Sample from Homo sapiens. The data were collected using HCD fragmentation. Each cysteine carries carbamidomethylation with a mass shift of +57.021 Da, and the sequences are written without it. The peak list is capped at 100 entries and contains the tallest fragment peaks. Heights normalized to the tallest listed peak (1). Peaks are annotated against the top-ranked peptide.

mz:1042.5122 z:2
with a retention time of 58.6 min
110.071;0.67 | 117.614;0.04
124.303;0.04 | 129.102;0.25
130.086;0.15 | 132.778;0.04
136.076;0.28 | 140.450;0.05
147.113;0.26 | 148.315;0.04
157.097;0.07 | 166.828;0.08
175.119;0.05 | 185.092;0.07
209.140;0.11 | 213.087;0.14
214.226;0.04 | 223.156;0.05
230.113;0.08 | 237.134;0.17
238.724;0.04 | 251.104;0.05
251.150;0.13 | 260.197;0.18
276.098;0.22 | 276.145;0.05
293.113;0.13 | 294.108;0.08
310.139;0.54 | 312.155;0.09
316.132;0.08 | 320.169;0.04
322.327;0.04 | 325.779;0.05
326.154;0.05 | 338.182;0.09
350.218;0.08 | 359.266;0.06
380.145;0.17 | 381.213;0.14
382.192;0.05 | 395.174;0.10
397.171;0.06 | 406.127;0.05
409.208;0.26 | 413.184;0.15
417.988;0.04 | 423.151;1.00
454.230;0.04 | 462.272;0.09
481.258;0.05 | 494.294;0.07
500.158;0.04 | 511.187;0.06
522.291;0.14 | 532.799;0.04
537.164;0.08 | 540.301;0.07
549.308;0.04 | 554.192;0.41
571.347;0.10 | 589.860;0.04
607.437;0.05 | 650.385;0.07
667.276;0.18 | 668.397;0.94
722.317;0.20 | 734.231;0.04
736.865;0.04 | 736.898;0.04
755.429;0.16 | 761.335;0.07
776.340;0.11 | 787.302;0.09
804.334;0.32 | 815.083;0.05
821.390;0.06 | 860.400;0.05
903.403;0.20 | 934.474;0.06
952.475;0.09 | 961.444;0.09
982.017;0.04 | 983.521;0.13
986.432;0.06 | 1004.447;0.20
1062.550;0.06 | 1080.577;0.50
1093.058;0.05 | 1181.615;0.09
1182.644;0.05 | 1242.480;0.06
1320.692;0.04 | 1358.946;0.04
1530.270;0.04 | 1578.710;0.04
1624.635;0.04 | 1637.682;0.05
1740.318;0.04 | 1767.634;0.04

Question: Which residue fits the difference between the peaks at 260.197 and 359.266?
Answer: A residue mass of 99.068, that of valine (V), matches the observed gap of 99.069.

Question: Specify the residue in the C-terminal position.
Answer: The residue is lysine (K).

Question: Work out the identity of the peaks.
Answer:
147.113,y1 +K
260.197,y2 +L
359.266,y3 +V
571.347,y5 +PD
668.397,y6 +P
755.429,y7 +S
983.521,y9 +PM
1080.577,y10 +P
1181.615,y11 +T
294.108,b2 +[+43.0058]-SY
423.151,b3 +E
554.192,b4 +M
667.276,b5 +L
804.334,b6 +H
903.403,b7 +V
1004.447,b8 +T
129.102,y1-H2O
130.086,y1-NH3
650.385,y6-H2O
276.098,b2-H2O
986.432,b8-H2O
776.340,a6
157.097,SP-CO internal
185.092,SP internal
209.140,HV-CO internal
213.087,PD internal
223.156,LH-CO internal
237.134,HV internal
251.150,LH internal
293.113,YE internal
310.139,PPD internal
312.155,PDV internal
316.132,PMS internal
320.169,HVT-H2O internal
326.154,PPM internal
338.182,HVT internal
350.218,LHV internal
382.192,MLH internal
397.171,SPPD internal
409.208,PPDV internal
413.184,PPMS internal
481.258,MLHV internal
522.291,PPDVL internal
110.071,imm H
136.076,imm Y

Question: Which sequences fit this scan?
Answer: [+43.0058]-SYEMLHVTPPMSPPDVLK, high